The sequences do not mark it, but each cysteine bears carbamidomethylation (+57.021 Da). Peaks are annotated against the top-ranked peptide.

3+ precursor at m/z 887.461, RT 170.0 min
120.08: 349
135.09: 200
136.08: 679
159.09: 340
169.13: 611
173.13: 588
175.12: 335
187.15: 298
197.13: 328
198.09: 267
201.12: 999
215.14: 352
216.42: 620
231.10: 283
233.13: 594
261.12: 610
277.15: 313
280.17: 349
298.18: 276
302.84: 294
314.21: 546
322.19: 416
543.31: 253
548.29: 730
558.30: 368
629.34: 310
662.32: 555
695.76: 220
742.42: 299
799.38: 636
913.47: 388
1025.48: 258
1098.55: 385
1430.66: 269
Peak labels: 175.12 (y(1) +R), 322.19 (y(2) +F), 548.29 (y(4) +PE), 662.32 (y(5) +N), 799.38 (y(6) +H), 1098.55 (y(8) +WL), 261.12 (b(2) +YP), 233.13 (a(2)), 280.17 (internal-PVT-H2O), 298.18 (internal-PVT), 120.08 (imm(F)), 136.08 (imm(Y)), 159.09 (imm(W))
Match: YPVTAITGVNTLFNAWLHNPEFR (0.90)
Modifications: none
Chemical formula: C125H182N32O33
Theoretical neutral mass: 2659.3547 Da
Species: Proteus mirabilis

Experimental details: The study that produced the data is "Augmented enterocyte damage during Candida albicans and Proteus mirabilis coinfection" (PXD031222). The study's record names Candida albicans and Proteus mirabilis HI4320. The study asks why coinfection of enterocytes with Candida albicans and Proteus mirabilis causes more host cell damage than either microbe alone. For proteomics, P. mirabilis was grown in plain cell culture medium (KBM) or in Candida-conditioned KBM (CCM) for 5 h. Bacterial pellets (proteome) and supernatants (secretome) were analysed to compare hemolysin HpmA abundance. Sample details: strain: HI4320; medium: KBM cell culture medium; treatment: none (unconditioned medium); time: 5 h. The proteins underwent trypsin digestion. The measurements were made on Q Exactive HF.